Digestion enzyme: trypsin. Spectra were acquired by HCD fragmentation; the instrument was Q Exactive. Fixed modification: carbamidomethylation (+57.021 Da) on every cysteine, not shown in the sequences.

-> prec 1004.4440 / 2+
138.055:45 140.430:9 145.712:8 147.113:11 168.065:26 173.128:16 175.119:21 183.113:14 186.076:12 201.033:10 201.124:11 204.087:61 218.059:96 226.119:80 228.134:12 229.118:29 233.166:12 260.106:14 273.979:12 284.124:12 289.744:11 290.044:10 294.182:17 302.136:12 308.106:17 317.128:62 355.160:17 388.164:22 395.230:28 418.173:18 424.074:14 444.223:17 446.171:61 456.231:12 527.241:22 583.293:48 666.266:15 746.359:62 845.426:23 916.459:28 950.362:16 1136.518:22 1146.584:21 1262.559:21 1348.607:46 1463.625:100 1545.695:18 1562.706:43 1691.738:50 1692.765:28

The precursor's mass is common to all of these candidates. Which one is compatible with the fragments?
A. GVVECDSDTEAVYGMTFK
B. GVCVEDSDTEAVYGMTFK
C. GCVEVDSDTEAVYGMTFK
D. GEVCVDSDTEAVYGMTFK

It's C: GCVEVDSDTEAVYGMTFK.

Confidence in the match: 0.99
Ion assignments: 147.113 (y1), 201.124 (internal VE-CO), 218.059 (b2), 229.118 (internal VE), 260.106 (internal CV), 284.124 (internal VDS-H2O), 294.182 (y2), 302.136 (internal VDS), 317.128 (b3), 395.230 (y3), 418.173 (a4), 446.171 (b4), 583.293 (y5), 746.359 (y6), 845.426 (y7), 916.459 (y8), 1348.607 (y12), 1463.625 (y13), 1545.695 (y14-NH3), 1562.706 (y14), 1691.738 (y15)